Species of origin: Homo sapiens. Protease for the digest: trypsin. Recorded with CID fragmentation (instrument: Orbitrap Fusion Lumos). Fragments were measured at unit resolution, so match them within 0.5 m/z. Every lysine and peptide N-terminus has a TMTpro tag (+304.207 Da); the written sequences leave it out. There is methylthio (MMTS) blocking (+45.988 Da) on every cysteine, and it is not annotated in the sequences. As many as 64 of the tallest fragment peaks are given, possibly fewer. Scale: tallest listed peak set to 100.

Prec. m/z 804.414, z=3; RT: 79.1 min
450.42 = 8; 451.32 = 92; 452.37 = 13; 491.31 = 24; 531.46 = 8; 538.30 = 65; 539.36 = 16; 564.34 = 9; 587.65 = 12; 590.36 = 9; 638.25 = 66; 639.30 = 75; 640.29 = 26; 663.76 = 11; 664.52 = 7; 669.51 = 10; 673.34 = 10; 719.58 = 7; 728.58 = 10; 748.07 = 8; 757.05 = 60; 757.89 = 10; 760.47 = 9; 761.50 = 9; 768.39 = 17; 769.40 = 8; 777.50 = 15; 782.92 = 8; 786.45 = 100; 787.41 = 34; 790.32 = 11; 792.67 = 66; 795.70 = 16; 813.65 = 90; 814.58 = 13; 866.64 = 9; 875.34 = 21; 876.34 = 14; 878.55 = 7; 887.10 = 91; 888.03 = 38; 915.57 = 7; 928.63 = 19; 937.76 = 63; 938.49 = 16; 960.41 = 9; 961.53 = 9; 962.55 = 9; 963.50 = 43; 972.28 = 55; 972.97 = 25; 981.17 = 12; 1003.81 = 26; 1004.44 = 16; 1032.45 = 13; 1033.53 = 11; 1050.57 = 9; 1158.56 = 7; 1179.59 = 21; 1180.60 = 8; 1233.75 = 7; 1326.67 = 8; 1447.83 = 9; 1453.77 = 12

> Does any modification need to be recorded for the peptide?
Yes, the peptide carries oxidation on M2 and oxidation on M8.

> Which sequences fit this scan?
WM(ox)PPEAFM(ox)EGIFTSK - 0.99

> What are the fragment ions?
y(5)²⁺ = 450.42; y(1) = 451.32; y(1)+i = 452.37; b(1) = 491.31; y(2) = 538.30; y(2)+i = 539.36; b(7)²⁺ = 590.36; b(2) = 638.25; y(3) = 639.30; y(3)+i = 640.29; b(8)²⁺ = 663.76; b(9)-H2O²⁺ = 719.58; b(9)²⁺ = 728.58; b(10)-H2O²⁺ = 748.07; b(10)²⁺ = 757.05; y(4) = 786.45; y(4)+i = 787.41; y(11)²⁺ = 790.32; b(11)²⁺ = 813.65; b(12)²⁺ = 887.10; b(13)-H2O²⁺ = 928.63; b(13)²⁺ = 937.76; b(14)²⁺ = 981.17; b(6) = 1032.45; b(6)+i = 1033.53; b(7) = 1179.59; b(7)+i = 1180.60; b(8) = 1326.67

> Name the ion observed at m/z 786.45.
mz=786.45; ion=y(4); description=the last 4 residues (FTSK), charge 1+

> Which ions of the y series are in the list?
y1, y2, y3, y4, y5 and y11.

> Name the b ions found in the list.
b1, b2, b6, b7, b8, b9, b10, b11, b12, b13 and b14.